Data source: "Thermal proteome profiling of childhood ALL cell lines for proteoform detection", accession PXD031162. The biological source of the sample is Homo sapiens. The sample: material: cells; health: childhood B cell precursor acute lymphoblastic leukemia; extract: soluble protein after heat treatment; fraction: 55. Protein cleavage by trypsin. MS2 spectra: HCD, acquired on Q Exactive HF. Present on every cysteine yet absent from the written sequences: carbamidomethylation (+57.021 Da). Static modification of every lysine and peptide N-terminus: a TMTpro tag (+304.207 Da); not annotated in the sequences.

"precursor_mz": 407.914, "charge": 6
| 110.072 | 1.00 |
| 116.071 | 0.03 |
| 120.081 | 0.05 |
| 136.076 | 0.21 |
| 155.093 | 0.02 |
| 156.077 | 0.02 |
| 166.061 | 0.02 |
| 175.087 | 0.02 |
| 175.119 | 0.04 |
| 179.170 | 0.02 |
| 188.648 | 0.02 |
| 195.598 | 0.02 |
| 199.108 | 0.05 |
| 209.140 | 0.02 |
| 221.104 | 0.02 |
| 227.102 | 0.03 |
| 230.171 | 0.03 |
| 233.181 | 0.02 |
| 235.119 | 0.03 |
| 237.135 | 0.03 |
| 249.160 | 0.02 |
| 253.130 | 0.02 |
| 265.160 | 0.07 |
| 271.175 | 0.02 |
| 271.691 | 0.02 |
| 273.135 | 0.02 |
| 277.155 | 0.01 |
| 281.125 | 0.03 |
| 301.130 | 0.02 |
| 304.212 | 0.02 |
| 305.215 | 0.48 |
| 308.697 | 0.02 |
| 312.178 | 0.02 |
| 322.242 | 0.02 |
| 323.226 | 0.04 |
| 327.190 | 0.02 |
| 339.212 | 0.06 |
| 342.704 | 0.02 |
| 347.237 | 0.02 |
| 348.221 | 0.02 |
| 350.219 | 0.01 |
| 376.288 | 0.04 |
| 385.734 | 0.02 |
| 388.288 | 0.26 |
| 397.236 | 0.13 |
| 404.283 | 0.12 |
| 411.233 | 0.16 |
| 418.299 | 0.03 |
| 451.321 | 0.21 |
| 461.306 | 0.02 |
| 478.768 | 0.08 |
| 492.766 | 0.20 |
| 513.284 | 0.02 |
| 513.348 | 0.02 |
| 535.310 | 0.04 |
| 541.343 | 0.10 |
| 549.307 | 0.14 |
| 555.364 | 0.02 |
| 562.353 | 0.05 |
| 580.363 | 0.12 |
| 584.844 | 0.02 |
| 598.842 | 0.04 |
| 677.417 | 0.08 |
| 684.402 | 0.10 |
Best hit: VHE(me)HYLVHKPEK
ID confidence: 90%
Explained intensity: 74% | Protein: Quinone oxidoreductase-like protein 1 (CRYZL1, O95825) | Species: Homo sapiens | Order not shown by the fragments: none
Peaks accounted for: 110.072 (Imm-H), 136.076 (Imm-Y), 199.108 (internal-PE-CO), 209.140 (internal-VH-CO), 227.102 (internal-PE), 237.135 (internal-VH), 249.160 (internal-YL-CO), 253.130 (internal-HE(me)-CO), 271.175 (b2(2+)), 273.135 (internal-HY-CO), 277.155 (internal-YL), 281.125 (internal-HE(me)), 301.130 (internal-HY), 305.215 (cleaved tag), 339.212 (y3(2+)), 342.704 (b3(2+)), 350.219 (internal-LVH), 376.288 (a1), 404.283 (b1), 411.233 (b4(2+)), 451.321 (y1), 492.766 (b5(2+)), 513.284 (internal-HYLV), 513.348 (a2), 541.343 (b2), 549.307 (b6(2+)), 555.364 (y4(2+)), 562.353 (y2-H2O), 580.363 (y2), 598.842 (b7(2+)), 677.417 (y3), 684.402 (b3)